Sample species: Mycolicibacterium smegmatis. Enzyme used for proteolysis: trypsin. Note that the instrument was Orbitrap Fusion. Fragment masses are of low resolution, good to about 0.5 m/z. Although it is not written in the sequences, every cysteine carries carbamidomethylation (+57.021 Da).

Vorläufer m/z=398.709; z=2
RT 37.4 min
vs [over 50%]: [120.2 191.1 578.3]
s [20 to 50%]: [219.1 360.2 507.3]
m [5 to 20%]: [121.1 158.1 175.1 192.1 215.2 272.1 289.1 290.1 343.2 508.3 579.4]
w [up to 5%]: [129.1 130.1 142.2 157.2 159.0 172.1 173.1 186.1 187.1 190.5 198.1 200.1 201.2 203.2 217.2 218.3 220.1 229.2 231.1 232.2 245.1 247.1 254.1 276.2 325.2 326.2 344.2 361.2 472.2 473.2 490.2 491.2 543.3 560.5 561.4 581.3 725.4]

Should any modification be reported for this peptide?
No modifications to list.

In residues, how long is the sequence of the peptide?
The peptide is 8 residues long.

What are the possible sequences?
AFAFAGGR
Confidence: very high
Lower-ranked matches: none

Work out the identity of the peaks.
imm. F (120.2) | y1-NH3 (158.1) | y1 (175.1) | a2 (191.1) | y2-NH3 (215.2) | b2 (219.1) | y2 (232.2) | y5^2 (254.1) | b3-H2O or y3-NH3 (272.1) | y3 (289.1) | b3 (290.1) | y4-NH3 (343.2) | y4 (360.2) | y4 13C (361.2) | y5 (507.3) | b5 (508.3) | y6-NH3 (561.4) | y6 (578.3) | y6 13C (579.4)

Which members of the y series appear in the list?
y1, y2, y3, y4, y5 and y6.

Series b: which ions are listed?
b2, b3 and b5.

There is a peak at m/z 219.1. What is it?
m/z 219.1 is labelled b2, which refers to the first 2 residues (AF), charge 1+.

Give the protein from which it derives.
Histidinol-phosphate aminotransferase (hisC, A0QX82), residues 232 to 239.